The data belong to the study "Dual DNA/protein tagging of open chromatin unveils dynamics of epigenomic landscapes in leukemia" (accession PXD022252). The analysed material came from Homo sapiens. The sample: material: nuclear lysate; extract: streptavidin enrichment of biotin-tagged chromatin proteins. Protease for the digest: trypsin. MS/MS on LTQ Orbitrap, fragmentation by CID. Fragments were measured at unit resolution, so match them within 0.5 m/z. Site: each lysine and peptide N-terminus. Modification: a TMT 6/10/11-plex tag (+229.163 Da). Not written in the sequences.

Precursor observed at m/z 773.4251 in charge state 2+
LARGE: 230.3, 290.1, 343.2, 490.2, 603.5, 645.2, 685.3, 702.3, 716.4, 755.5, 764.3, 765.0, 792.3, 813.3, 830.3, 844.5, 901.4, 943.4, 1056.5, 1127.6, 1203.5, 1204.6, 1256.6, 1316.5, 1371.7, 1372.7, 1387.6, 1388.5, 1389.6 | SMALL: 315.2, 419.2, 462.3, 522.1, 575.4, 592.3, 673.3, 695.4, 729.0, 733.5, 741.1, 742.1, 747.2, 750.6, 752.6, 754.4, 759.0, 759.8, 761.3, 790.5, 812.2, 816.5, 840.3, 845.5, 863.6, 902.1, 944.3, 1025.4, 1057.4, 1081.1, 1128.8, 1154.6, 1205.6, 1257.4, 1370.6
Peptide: LFILQGPEEDR, probability 0.99
Modified residues: only the fixed ones | Elemental formula: C67[13C]4H113N16[15N]O21 | Error: -2.9 ppm | Matched intensity: 68% | Bond coverage: 9 of 10 | From protein: Kanadaptin (SLC4A1AP, Q9BWU0) | Measured neutral mass: 1544.836 Da
Interpreted peaks: 290.1 (y2) | 315.2 (a1) | 343.2 (b1) | 419.2 (y3) | 462.3 (a2) | 490.2 (b2) | 575.4 (a3) | 603.5 (b3) | 645.2 (y5) | 702.3 (y6) | 716.4 (b4) | 764.3 (p-H2O++) | 813.3 (y7-NH3) | 816.5 (a5) | 830.3 (y7) | 844.5 (b5) | 845.5 (b5 isotope) | 901.4 (b6) | 943.4 (y8) | 944.3 (y8 isotope) | 1056.5 (y9) | 1057.4 (y9 isotope) | 1127.6 (b8) | 1128.8 (b8 isotope) | 1203.5 (y10) | 1204.6 (y10 isotope) | 1256.6 (b9) | 1257.4 (b9 isotope) | 1371.7 (b10) | 1372.7 (b10 isotope)